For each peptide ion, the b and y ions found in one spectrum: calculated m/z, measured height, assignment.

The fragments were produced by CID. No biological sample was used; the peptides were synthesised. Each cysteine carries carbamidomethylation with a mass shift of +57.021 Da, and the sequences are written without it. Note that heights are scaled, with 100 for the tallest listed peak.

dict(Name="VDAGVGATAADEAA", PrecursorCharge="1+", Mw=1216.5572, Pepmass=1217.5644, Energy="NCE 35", mz=[442.230, 570.288, 648.284, 671.336, 742.373, 776.342, 813.410, 875.411, 928.437, 932.432, 1003.469, 1057.480, 1118.496, 1128.517], intensity=[1, 3, 3, 4, 9, 11, 2, 3, 2, 11, 14, 60, 1, 100], assignment=["b5", "b7", "y7", "b8", "b9", "y9", "b10", "y10", "b11", "y11", "y12", "b12", "y13", "b13"])

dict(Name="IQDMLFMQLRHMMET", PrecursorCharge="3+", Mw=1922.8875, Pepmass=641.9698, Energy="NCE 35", mz=[242.150, 357.177, 662.304, 707.360, 718.846, 772.880, 784.366, 838.401, 841.880, 902.922, 905.909], intensity=[5, 2, 3, 1, 6, 2, 9, 5, 100, 4, 22], assignment=["b2", "b3", "y10 2+", "b11 2+", "y11 2+", "b12 2+", "y12 2+", "b13 2+", "y13 2+", "b14 2+", "y14 2+"])

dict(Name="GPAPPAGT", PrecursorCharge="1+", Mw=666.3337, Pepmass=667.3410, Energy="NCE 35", mz=[323.171, 345.177, 442.230, 491.261, 513.267, 548.283], intensity=[4, 3, 100, 12, 6, 14], assignment=["b4", "y4", "y5", "b6", "y6", "b7"])

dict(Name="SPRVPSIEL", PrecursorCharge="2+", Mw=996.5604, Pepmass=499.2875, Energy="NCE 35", mz=[261.145, 341.193, 369.219, 433.740, 440.262, 537.314, 558.313, 624.346, 737.430, 866.473], intensity=[7, 1, 7, 100, 10, 1, 7, 4, 34, 14], assignment=["y2", "b3", "b7 2+", "b8 2+", "b4", "b5", "y5", "b6", "b7", "b8"])

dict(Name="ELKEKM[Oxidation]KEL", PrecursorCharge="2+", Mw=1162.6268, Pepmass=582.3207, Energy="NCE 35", mz=[243.134, 452.252, 461.257, 500.271, 516.773, 517.799, 536.275, 664.370, 793.412, 903.497], intensity=[22, 22, 67, 11, 100, 67, 11, 22, 33, 22], assignment=["b2", "b7 2+", "y7 2+", "b4", "b8 2+", "y8 2+", "y4", "y5", "y6", "b7"])

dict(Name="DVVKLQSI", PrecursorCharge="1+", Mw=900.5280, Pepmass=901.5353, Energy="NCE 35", mz=[314.171, 442.266, 460.277, 555.350, 588.372, 683.409, 687.440, 770.441, 786.508], intensity=[14, 33, 3, 99, 64, 100, 39, 70, 17], assignment=["b3", "b4", "y4", "b5", "y5", "b6", "y6", "b7", "y7"])

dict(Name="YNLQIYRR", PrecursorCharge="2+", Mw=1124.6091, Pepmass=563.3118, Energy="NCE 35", mz=[175.119, 278.114, 304.187, 331.220, 368.217, 391.198, 424.759, 476.256, 481.780, 494.283, 519.256, 607.367, 632.340, 735.426, 795.404, 848.510, 951.505, 962.553], intensity=[41, 100, 7, 7, 8, 37, 55, 10, 26, 19, 28, 17, 8, 15, 4, 7, 80, 2], assignment=["y1", "b2", "y4 2+", "y2", "y5 2+", "b3", "y6 2+", "b7 2+", "y7 2+", "y3", "b4", "y4", "b5", "y5", "b6", "y6", "b7", "y7"])